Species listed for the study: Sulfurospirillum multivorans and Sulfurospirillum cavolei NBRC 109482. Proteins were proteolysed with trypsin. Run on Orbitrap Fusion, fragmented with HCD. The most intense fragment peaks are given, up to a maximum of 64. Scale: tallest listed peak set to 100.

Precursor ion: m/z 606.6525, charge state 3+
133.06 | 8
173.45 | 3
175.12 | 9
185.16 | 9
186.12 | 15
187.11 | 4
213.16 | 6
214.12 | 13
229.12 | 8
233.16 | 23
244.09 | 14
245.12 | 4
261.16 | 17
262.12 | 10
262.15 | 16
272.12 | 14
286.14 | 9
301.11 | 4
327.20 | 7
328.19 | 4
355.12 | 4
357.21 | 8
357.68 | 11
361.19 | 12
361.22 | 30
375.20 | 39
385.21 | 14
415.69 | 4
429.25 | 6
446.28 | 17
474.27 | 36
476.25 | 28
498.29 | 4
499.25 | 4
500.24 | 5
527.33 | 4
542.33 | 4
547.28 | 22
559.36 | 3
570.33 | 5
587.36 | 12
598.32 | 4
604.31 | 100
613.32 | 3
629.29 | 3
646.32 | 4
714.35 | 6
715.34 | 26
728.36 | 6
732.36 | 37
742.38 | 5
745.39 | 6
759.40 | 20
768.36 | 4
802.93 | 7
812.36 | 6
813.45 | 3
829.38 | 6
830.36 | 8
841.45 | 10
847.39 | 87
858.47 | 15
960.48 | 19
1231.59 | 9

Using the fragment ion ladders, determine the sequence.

The neutral mass of the precursor (m/z 606.6525, 3+) is 1816.936 Da.

The y series goes from the C-terminus, and its starting value is water plus a proton (19.018):
y1 175.12: +156.10 = R
y2 262.15: +87.03 = S
y3 361.22: +99.07 = V
y4 476.25: +115.03 = D
y5 547.28: +71.03 = A
y6 604.31: +57.03 = G
y7 732.36: +128.05 = Q
y8 847.39: +115.03 = D
y9 960.48: +113.09 = L/I
y 1231.59: +271.11 = a gap that may be D + R (this step gives no order)
MH+ minus the last y ion: 586.35 = an open gap

The b series is read from the N-terminus and starts from a proton (1.007):
b2 261.16: +260.15 = a gap that may be F + L/I (this step gives no order)
b3 375.20: +114.04 = N
b4 474.27: +99.07 = V
b5 587.36: +113.09 = L/I
b7 759.40: +172.04 = a gap that may be D + G (this step gives no order)
b8 858.47: +99.07 = V

So far the sequence reads <gap 260.15>NVL<gap 172.04>VLDQGADVSR, with masses in place of the unread parts. Mass does not tell L from I, so L stands for either.

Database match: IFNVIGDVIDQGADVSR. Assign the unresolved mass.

The gap of 260.15 is IF, calculated 260.152.
The gap of 172.04 is GD, calculated 172.048.
Calculated mass 1816.932 Da; observed 1816.936 Da.

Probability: 99%
Peak labels: y1 (175.12), y2 (262.15), y3 (361.22), y4 (476.25), y5 (547.28), y6 (604.31), y7 (732.36), y8 (847.39), y9 (960.48), y12 (1231.59), b2 (261.16), b3 (375.20), b4 (474.27), b5 (587.36), b7 (759.40), b8 (858.47), y2-NH3 (245.12), y7-H2O (714.35), y7-NH3 (715.34), y7-H2O++ (357.68), y8-H2O (829.38), y8-NH3 (830.36), y8-NH3++ (415.69), b5-NH3 (570.33), b7-NH3 (742.38), b8-NH3 (841.45), a2 (233.16), a4 (446.28), a5 (559.36), internal VI-CO (185.16), internal NV-CO (186.12), internal VS (187.11), internal VI (213.16), internal NV (214.12), internal ID (229.12), internal DQ (244.09), internal FN (262.12), internal GDV (272.12), internal IGD (286.14), internal DQG (301.11), internal NVI (327.20), internal DVI (328.19), internal FNV (361.19), internal VIGD (385.21)